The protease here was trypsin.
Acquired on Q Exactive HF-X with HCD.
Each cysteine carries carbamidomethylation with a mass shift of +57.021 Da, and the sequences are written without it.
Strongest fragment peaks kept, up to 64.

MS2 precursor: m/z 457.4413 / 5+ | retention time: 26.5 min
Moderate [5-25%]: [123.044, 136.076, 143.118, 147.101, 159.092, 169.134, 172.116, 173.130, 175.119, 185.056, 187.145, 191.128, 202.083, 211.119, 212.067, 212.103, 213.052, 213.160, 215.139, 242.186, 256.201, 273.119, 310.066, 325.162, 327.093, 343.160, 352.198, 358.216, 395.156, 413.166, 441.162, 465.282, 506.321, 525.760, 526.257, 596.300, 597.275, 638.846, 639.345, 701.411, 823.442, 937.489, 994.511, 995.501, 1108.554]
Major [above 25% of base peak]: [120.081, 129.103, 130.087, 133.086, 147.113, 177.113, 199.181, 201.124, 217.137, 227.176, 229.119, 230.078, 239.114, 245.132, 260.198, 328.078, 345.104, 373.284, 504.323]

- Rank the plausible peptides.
  IITHPNFNGNTLDNDIMLIK
Confidence: 99%
Could also be: none

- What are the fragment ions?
  345.104: internal-DND, 199.181: a2, 504.323: y4, 147.113: y1, 260.198: y2, 130.087: y1-NH3, 129.103: y1-H2O, 373.284: y3, 227.176: b2, 120.081: Imm-F, 187.145: y3²⁺, 343.160: internal-LDN, 465.282: b4, 1108.554: b10, 273.119: internal-GNT, 823.442: b7, 994.511: b9, 352.198: internal-ITH, 937.489: b8, 358.216: internal-IML, 242.186: y2-H2O, 596.300: b11-H2O²⁺

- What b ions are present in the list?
  b2, b4, b7, b8, b9 and b10.

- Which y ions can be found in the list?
  y1, y2, y3 and y4.

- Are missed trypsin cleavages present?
  None.